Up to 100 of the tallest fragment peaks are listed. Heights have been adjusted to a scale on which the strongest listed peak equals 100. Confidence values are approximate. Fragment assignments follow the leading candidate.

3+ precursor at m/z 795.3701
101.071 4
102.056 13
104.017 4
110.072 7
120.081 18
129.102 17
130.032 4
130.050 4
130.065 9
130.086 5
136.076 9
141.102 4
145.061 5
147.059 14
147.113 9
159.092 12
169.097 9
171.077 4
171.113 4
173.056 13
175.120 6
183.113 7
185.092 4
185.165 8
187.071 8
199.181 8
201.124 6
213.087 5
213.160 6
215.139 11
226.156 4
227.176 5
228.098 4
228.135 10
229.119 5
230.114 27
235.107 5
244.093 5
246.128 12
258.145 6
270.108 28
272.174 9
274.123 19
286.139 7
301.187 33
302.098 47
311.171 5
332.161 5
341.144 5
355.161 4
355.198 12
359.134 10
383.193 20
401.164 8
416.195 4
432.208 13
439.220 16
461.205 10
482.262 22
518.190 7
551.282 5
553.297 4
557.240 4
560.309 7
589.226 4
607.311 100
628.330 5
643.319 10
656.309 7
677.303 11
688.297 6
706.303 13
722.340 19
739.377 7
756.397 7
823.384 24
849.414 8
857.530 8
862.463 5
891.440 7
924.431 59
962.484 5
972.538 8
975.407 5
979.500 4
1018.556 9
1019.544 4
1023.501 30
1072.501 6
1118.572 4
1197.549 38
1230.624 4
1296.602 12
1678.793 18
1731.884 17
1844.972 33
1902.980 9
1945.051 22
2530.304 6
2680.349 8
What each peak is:
y1 +K: 147.113
y3 +YE: 439.220
y5 +PA: 607.311
y6 +D: 722.340
y7 +T: 823.384
y8 +T: 924.431
y9 +V: 1023.501
b2 +DG: 173.056
b3 +E: 302.098
b4 +V: 401.164
y1-H2O: 129.102
y1-NH3: 130.086
y2-H2O: 258.145
a2: 145.061
int. PGD: 270.108
int. GEV: 286.139
int. PAY: 332.161
int. APGD: 341.144
int. PGDI: 383.193
int. PAYE: 461.205
int. PGDIV: 482.262
Imm-E: 102.056
Imm-F: 120.081
Imm-Y: 136.076
Match: DGEVTFAPGDIVC[Carbamidomethyl]VTTDPAYEK (strong, 90%)
Molecular formula: C104H158N24O38S
Monoisotopic mass: 2383.0890 Da
Error: -0.2 ppm
Species: Trypanosoma brucei
Precursor neutral mass: 2383.088 Da
Order taken from the database: D1-G2, T5-C13, P18-A19, Y20-E21

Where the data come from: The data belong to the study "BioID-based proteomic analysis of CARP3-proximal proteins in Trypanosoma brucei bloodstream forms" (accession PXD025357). Species sampled: Trypanosoma brucei. Recorded for this sample: material: cells; time: bloodstream form. The digesting enzyme was trypsin. The spectra were recorded on Q Exactive. Where isotope peaks gave a fragment's charge, it was converted to its singly charged m/z.